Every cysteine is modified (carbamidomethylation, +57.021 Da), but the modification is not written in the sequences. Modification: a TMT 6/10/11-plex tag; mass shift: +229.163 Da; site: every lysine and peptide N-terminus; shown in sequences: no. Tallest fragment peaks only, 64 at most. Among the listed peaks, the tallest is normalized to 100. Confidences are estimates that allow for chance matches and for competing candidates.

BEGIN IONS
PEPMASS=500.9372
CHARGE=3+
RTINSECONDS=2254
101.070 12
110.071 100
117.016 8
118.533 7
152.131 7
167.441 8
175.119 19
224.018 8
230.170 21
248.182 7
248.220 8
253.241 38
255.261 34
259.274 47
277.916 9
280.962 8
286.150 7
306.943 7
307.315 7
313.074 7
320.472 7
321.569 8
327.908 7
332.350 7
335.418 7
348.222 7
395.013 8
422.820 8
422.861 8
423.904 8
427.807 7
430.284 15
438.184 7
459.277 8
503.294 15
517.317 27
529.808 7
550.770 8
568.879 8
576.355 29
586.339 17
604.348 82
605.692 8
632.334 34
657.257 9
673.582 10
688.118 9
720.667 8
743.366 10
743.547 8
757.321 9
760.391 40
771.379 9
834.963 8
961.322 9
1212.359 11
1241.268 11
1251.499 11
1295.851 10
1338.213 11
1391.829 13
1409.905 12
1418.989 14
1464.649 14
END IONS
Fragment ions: 175.12 (y1 +R), 503.29 (y4 +SIQ), 632.33 (y5 +E), 760.39 (y6 +Q), 430.28 (b2 +LS), 517.32 (b3 +S), 604.35 (b4 +S), 286.15 (y2-NH3), 743.37 (y6-NH3), 586.34 (b4-H2O), 576.36 (a4), 101.07 (immonium Q), 110.07 (immonium H), 230.17 (cleaved tag)
Leading candidate: LSSSHQESIQR 99%
PTMs: only the fixed ones
Chemical formula: C59[13C]4H106N19[15N]O22
Theoretical neutral mass: 1499.7895 Da
Error: +0.2 ppm
Backbone bonds with an ion: 7 of 10
From protein: Poly(U)-binding-splicing factor PUF60 (MGAL_10B077365, A0A8B6D4J5)
Residues: 73-83
Taxon: Mytilus galloprovincialis
Measured neutral mass: 1499.790 Da
Residues the ladder does not order: L1-S2, S8-Q10

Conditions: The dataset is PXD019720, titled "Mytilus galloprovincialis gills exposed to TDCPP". The sample comes from Mytilus galloprovincialis. Conditions of this sample: run type: fraction series; material: gills; mixed conditions: control, solvent control (acetone) and TDCPP 10 µg/L at 7 and 28 days; extract: high pH reversed-phase peptide fraction; fraction: fraction 8. Digest: trypsin. Note that the instrument was LTQ Orbitrap Elite.